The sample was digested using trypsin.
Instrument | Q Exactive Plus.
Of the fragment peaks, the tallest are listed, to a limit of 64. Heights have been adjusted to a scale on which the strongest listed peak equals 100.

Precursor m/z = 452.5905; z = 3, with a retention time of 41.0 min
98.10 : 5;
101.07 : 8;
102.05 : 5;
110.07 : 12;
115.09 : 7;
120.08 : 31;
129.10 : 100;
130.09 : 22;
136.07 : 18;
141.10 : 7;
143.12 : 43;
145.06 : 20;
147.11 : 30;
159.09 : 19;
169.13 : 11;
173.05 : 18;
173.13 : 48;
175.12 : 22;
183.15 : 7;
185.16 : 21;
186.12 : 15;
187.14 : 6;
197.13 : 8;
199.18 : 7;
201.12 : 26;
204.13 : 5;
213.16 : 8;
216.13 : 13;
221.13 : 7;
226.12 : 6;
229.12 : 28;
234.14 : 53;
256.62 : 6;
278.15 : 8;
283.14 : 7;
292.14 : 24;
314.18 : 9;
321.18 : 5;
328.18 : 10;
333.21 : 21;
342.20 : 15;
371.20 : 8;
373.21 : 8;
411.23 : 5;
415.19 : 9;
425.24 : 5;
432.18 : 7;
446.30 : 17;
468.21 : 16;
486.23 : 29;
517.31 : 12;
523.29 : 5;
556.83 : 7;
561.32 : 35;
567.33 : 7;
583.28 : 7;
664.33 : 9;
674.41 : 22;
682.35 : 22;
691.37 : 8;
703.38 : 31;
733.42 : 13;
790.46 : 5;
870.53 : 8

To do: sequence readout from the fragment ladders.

A neutral mass of 1354.750 Da follows from the precursor at m/z 452.5905 with charge 3+.

y ladder (C-terminus first), start = water + proton (19.018):
y1 147.11: +128.09 = K
y2 234.14: +87.03 = S
y3 333.21: +99.07 = V
y4 446.30: +113.09 = L/I
y5 561.32: +115.02 = D
y6 674.41: +113.09 = L/I
y8 870.53: +196.12 = a gap that could be P + V
Subtracting the last y ion from MH+: 485.23 = a gap of unknown composition

Reading from the N-terminal end, the b series starts at a proton (1.007):
b2 173.05: +172.04 = a gap that could be D + G
b(n) 415.19: +242.14 = a gap that could be E + L/I, or K + N
b(n) 486.23: +71.04 = A
b(n) 583.28: +97.05 = P
b(n) 682.35: +99.07 = V

What the steps support is {172.04}{242.14}APVLDLVSK; they leave the rest open. Any L could be I.

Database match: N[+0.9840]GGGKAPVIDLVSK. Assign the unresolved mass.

172.04: N[+0.9840]G, 172.048 by calculation
242.14: GGK, 242.138 by calculation
Calculated mass 1354.746 Da; observed 1354.750 Da.

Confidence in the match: confident
Assigned peaks:
129.10	y1-H2O
130.09	y1-NH3
145.06	a2
147.11	y1
173.05	b2
216.13	y2-H2O
234.14	y2
283.14	b7-H2O++
292.14	b7++
314.18	int GGKA
328.18	int VID
333.21	y3
342.20	int IDL
415.19	b5
425.24	int PVID
446.30	y4
468.21	b6-H2O
486.23	b6
561.32	y5
583.28	b7
664.33	b8-H2O
674.41	y6
682.35	b8
870.53	y8